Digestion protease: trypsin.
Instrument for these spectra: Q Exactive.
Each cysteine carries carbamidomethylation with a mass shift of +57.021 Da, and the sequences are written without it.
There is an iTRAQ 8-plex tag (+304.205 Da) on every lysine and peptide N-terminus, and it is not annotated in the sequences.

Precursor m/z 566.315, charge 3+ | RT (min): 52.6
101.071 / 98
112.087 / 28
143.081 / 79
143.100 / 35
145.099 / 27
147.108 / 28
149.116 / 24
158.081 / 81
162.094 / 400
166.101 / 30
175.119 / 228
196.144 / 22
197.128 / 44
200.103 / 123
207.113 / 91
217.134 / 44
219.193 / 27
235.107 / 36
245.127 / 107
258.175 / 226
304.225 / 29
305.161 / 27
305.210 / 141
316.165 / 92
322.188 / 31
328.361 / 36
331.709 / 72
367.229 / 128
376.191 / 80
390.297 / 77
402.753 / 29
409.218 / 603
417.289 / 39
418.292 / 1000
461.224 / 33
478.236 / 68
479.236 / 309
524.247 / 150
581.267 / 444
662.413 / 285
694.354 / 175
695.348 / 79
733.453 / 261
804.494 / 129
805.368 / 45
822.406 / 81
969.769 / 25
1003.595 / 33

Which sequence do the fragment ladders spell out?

Precursor neutral mass is 1695.923 Da (m/z 566.315, charge state 3+).

The y series goes from the C-terminus, and its starting value is water plus a proton (19.018):
y1 175.119: +156.101 = R
y2 322.188: +147.069 = F
y3 409.218: +87.030 = S
y4 524.247: +115.029 = tentatively D
y5 581.267: +57.020 = G
y6 694.354: +113.087 = L/I
y7 822.406: +128.052 = Q
Delta (MH+ - last y): 874.52 = a gap of unknown composition

b series from the N-terminal end, starting value H+ (1.007):
b1 418.292: +417.285 = L/I with the terminal +304.21
b3 662.413: +244.121 = a gap consistent with F + P, or L/I + M
b4 733.453: +71.040 = A
b5 804.494: +71.041 = A
b7 1003.595: +199.101 = a gap consistent with A + Q

Between the cleavages of b 804.494 and y 822.406, by the precursor mass: 71.04 = A

Result: L<244.121>AAAQLG<115.029>SFR, incomplete where a mass is shown. Read L as L or I.

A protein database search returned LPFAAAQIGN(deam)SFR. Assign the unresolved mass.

244.121: PF, 244.121 by calculation
115.029: N(deam), 115.027 by calculation
The peptide's calculated mass is 1695.925 Da.

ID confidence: 0.99
Assigned peaks: y1 at 175.119, y2 at 322.188, y3 at 409.218, y4 at 524.247, y5 at 581.267, y6 at 694.354, y7 at 822.406, b1 at 418.292, b3 at 662.413, b4 at 733.453, b5 at 804.494, b7 at 1003.595, y2-NH3 at 305.161, y7-NH3 at 805.368, a1 at 390.297, AA internal at 143.081, AQ internal at 200.103, SF-CO internal at 207.113, PF-CO internal at 217.134, SF internal at 235.107, PF internal at 245.127, PFA internal at 316.165, imm(Q) at 101.071, imm(R-NH3) at 112.087, cleaved tag at 305.210